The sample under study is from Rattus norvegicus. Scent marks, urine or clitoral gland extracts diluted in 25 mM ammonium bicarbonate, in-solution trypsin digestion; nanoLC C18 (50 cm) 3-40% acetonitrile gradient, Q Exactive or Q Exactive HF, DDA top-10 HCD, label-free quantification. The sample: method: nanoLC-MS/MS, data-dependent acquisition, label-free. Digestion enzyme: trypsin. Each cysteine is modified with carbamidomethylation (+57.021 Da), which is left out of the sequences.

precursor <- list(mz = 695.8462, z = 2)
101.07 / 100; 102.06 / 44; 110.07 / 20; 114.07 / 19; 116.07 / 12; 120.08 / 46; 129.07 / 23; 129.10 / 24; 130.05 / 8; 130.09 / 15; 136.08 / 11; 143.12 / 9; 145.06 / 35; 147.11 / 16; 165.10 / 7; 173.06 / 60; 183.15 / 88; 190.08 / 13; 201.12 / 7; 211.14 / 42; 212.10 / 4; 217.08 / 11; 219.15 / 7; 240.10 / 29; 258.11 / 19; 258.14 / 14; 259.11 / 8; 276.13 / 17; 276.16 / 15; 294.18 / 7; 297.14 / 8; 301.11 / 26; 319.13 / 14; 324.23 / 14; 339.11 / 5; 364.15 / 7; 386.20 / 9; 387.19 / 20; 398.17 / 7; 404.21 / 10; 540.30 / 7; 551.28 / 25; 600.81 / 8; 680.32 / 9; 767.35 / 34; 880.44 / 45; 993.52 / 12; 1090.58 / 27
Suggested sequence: (carb)-EQPILSEFQEK (prob. 0.90)
Formula: C61H95N15O22; Calculated mass: 1389.6776 Da; Share of listed intensity explained: 83%; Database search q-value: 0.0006
Annotation: imm. Q = 101.07 | PI-CO internal = 183.15 | b1 = 173.06 | imm. F = 120.08 | y7 = 880.44 | imm. E = 102.06 | PI internal = 211.14 | a1 = 145.06 | y6 = 767.35 | QE-H2O internal = 240.10 | y9 = 1090.58 | b2 = 301.11 | y4 = 551.28 | y1-H2O = 129.10 | y3-NH3 = 387.19 | QE internal = 258.11 | FQ internal = 276.13 | y1 = 147.11 | y1-NH3 = 130.09 | y2 = 276.16 | y2-H2O = 258.14 | PIL internal = 324.23 | y8 = 993.52 | SE internal = 217.08 | y3 = 404.21 | y3-H2O = 386.20 | y5 = 680.32 | y10-H2O++ = 600.81 | LS internal = 201.12 | SEF internal = 364.15 | PILSE internal = 540.30 | b3 = 398.17